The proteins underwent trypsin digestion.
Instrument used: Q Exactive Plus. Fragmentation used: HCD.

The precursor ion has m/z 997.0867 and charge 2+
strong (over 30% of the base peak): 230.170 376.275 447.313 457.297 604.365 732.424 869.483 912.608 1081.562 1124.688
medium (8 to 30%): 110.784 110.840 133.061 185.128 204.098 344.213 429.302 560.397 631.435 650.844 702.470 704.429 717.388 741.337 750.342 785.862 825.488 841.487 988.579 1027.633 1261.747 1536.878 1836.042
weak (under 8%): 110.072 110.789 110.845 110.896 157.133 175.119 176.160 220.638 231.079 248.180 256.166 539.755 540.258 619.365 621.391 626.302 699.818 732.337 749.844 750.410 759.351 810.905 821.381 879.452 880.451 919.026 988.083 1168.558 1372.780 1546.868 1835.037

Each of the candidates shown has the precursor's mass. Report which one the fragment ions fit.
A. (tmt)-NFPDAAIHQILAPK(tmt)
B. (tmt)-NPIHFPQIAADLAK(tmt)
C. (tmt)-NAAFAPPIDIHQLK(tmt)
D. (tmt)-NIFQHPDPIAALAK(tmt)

Choice D, (tmt)-NIFQHPDPIAALAK(tmt).

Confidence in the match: 0.99
Assigned peaks: 376.275 [y1], 447.313 [y2], 560.397 [y3], 631.435 [y4], 702.470 [y5], 912.608 [y7], 1027.633 [y8], 1124.688 [y9], 1261.747 [y10], 1536.878 [y12], 825.488 [y13++], 344.213 [b1], 457.297 [b2], 604.365 [b3], 732.424 [b4], 869.483 [b5], 1081.562 [b7], 717.388 [b11++], 1546.868 [b12], 1372.780 [y11-NH3], 429.302 [a2], 704.429 [a4], 841.487 [a5], 988.083 [prec-H2O++], 988.579 [prec-NH3++], 157.133 [int IA-CO], 185.128 [int IA], 256.166 [int IAA], 110.072 [imm H], 230.170 [cleaved tag]